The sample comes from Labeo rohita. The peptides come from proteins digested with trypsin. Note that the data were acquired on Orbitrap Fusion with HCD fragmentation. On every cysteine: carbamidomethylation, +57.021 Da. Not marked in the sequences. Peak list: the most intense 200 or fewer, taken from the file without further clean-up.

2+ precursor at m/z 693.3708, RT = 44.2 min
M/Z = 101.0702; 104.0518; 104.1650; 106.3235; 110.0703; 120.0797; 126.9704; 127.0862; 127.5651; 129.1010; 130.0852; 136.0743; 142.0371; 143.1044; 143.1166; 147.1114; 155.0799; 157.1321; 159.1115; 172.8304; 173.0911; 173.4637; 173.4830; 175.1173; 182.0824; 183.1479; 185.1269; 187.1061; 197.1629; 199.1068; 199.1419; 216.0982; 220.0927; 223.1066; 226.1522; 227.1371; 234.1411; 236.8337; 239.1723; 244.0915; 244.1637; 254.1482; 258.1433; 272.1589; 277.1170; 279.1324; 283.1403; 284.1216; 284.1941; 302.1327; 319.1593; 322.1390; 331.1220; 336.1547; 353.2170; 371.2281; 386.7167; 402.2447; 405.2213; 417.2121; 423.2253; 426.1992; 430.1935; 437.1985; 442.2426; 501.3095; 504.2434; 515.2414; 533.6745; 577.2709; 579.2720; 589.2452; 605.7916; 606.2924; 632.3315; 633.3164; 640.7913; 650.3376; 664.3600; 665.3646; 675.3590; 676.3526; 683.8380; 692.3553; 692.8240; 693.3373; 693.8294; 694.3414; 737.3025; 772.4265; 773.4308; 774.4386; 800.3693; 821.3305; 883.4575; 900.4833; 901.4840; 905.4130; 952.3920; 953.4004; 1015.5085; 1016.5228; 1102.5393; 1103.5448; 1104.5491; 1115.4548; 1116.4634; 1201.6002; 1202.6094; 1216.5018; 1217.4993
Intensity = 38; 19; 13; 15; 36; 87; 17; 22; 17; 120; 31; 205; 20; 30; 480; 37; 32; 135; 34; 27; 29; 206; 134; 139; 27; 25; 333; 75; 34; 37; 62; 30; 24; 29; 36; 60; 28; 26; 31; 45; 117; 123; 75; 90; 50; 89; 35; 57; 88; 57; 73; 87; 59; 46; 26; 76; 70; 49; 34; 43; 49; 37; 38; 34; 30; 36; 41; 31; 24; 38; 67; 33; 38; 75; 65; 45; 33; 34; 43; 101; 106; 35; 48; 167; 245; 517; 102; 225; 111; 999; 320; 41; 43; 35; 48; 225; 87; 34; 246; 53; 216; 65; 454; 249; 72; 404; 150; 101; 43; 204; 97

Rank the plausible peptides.
LAVSDQPSSVQVR, probability 0.99

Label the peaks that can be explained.
ion	m/z
y1	175.1173
y3	402.2447
y4	501.3095
y7	772.4265
y7++	386.7167
y8	900.4833
y9	1015.5085
y10	1102.5393
y11	1201.6002
b2	185.1269
b3	284.1941
b4	371.2281
y8-NH3	883.4575
b4-H2O	353.2170
a2	157.1321
internal-AVS	258.1433
internal-VSD-H2O	284.1216
internal-VSD	302.1327
internal-SDQ	331.1220
imm Q	101.0702
y7 isotope	773.4308
y7 2nd isotope	774.4386
y8 isotope	901.4840
y10 isotope	1103.5448
y10 2nd isotope	1104.5491
y11 isotope	1202.6094

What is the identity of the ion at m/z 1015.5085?
Ion: y9. m/z: 1015.5085. Corresponds to the last 9 residues (DQPSSVQVR), charge 1+.

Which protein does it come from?
Extended synaptotagmin-2 (H4Q32_004402, A0ABQ8MY89), residues 660 to 672 (other genes whose proteins hold it: 2).

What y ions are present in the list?
y1, y3, y4, y7, y8, y9, y10 and y11.

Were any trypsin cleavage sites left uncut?
No.